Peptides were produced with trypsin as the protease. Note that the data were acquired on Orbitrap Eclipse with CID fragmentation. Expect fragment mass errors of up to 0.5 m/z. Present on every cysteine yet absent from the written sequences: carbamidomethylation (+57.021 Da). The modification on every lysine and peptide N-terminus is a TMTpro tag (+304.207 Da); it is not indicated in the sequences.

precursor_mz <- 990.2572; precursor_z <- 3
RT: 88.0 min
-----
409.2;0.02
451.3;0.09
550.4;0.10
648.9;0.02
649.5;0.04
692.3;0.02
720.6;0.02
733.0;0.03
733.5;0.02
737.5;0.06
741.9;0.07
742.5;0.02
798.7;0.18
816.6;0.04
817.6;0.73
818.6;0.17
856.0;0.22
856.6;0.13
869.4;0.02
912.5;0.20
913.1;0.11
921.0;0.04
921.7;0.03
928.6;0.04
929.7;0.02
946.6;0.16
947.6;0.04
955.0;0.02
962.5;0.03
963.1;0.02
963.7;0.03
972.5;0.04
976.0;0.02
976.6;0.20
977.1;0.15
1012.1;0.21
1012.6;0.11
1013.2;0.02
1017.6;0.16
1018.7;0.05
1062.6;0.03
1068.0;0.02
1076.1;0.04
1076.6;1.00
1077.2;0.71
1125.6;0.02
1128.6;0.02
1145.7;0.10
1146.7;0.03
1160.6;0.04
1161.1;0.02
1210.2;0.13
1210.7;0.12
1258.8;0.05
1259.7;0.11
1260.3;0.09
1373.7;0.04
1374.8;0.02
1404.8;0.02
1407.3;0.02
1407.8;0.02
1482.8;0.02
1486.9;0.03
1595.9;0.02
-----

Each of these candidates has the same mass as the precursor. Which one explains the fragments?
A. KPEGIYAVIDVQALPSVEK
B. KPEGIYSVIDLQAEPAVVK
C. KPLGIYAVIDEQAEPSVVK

B
Match counts for b and y ions: 9 for A, 30 for B and 10 for C.

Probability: 99%
Assigned peaks:
y1: 451.3
y2: 550.4
y3: 649.5
b7++: 692.3
b1: 737.5
b8++: 741.9
b9++: 798.7
b2-H2O: 816.6
y5: 817.6
y5 iso1: 818.6
b10++: 856.0
b11++: 912.5
y6-H2O: 928.6
y6-H2O iso1: 929.7
y6: 946.6
y6 iso1: 947.6
b12++: 976.6
b13++: 1012.1
y7: 1017.6
y7 iso1: 1018.7
b14++: 1076.6
y8-NH3: 1128.6
y8: 1145.7
y8 iso1: 1146.7
b16++: 1160.6
b17++: 1210.2
y9: 1258.8
b18++: 1259.7
y10: 1373.7
y10 iso1: 1374.8
b8: 1482.8
y11: 1486.9
b9: 1595.9